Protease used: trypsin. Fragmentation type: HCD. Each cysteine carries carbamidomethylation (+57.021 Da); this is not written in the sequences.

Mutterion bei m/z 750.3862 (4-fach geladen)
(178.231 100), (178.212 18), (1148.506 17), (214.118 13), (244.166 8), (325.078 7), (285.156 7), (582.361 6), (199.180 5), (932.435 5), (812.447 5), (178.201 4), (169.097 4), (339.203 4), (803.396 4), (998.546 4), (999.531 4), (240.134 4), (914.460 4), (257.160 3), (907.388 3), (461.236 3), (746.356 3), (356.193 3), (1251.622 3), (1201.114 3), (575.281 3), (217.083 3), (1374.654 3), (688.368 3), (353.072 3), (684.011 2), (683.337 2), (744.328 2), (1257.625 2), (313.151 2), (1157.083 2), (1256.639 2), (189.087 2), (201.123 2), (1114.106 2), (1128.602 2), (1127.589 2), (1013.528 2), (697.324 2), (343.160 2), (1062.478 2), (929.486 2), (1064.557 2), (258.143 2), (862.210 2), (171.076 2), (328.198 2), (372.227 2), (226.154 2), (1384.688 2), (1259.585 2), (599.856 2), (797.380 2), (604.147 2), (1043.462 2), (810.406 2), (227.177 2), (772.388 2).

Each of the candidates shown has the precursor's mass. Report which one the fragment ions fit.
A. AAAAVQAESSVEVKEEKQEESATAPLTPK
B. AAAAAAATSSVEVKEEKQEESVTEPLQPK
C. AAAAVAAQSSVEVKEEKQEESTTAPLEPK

Chosen: B (AAAAAAATSSVEVKEEKQEESVTEPLQPK).

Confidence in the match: 99%
Fragment assignments: 214.12 [b3], 226.15 [y2-H2O], 244.17 [y2], 257.16 [a4], 285.16 [b4], 328.20 [a5], 356.19 [b5], 372.23 [y3], 582.36 [y5], 812.45 [y7], 998.55 [y9], 999.53 [y17++], 1127.59 [y10], 1128.60 [y10 M+1], 1157.08 [y20++], 1256.64 [y11], 1257.63 [b25++], 1384.69 [y12]